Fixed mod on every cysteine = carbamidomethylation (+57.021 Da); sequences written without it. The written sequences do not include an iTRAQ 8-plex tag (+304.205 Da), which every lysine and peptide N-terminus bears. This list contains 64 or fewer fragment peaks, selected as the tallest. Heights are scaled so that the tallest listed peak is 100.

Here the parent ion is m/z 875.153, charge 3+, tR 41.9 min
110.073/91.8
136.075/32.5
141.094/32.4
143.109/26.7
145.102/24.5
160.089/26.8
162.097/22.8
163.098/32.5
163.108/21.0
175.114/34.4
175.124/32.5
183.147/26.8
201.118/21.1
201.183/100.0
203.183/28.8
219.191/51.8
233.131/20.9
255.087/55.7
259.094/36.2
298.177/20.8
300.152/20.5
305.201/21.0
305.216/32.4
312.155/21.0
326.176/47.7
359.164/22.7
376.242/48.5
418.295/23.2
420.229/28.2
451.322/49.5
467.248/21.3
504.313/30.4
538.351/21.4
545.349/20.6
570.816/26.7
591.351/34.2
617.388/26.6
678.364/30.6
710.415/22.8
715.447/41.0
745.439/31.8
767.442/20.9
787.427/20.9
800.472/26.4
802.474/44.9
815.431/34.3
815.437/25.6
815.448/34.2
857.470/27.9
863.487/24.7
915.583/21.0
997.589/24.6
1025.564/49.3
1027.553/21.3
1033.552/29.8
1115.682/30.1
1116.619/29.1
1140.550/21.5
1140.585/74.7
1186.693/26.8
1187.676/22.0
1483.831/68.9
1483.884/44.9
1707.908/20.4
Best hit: AQSSHPLDPLSAAEISVAVATVR
Posterior probability: 90%
Lower-ranked matches: none found
PTMs: only the fixed ones | Bonds covered: 10 of 22 | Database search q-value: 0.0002 | Taxon: Arachis hypogaea
Fragment ions:
110.073/91.8 "imm H"
136.075/32.5 "unassigned"
141.094/32.4 "unassigned"
143.109/26.7 "unassigned"
145.102/24.5 "unassigned"
160.089/26.8 "unassigned"
162.097/22.8 "unassigned"
163.098/32.5 "unassigned"
163.108/21.0 "unassigned"
175.114/34.4 "unassigned"
175.124/32.5 "unassigned"
183.147/26.8 "unassigned"
201.118/21.1 "unassigned"
201.183/100.0 "unassigned"
203.183/28.8 "unassigned"
219.191/51.8 "unassigned"
233.131/20.9 "unassigned"
255.087/55.7 "unassigned"
259.094/36.2 "unassigned"
298.177/20.8 "int. PLS"
300.152/20.5 "unassigned"
305.201/21.0 "unassigned"
305.216/32.4 "unassigned"
312.155/21.0 "unassigned"
326.176/47.7 "unassigned"
359.164/22.7 "unassigned"
376.242/48.5 "unassigned"
418.295/23.2 "unassigned"
420.229/28.2 "unassigned"
451.322/49.5 "unassigned"
467.248/21.3 "unassigned"
504.313/30.4 "b2"
538.351/21.4 "unassigned"
545.349/20.6 "y5"
570.816/26.7 "unassigned"
591.351/34.2 "b3"
617.388/26.6 "unassigned"
678.364/30.6 "b4"
710.415/22.8 "unassigned"
715.447/41.0 "y7"
745.439/31.8 "unassigned"
767.442/20.9 "unassigned"
787.427/20.9 "unassigned"
800.472/26.4 "unassigned"
802.474/44.9 "y8"
815.431/34.3 "b5"
815.437/25.6 "unassigned"
815.448/34.2 "unassigned"
857.470/27.9 "unassigned"
863.487/24.7 "unassigned"
915.583/21.0 "unassigned"
997.589/24.6 "unassigned"
1025.564/49.3 "b7"
1027.553/21.3 "unassigned"
1033.552/29.8 "unassigned"
1115.682/30.1 "unassigned"
1116.619/29.1 "unassigned"
1140.550/21.5 "unassigned"
1140.585/74.7 "b8"
1186.693/26.8 "y12"
1187.676/22.0 "unassigned"
1483.831/68.9 "y15"
1483.884/44.9 "unassigned"
1707.908/20.4 "unassigned"

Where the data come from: The biological source of the sample is Arachis hypogaea. Sample conditions: run type: fraction series; material: shell; extract: high-pH reversed-phase peptide fraction; itraq channels: mixed treatment conditions. The peptides result from digestion with trypsin. The instrument in this experiment was TripleTOF 5600.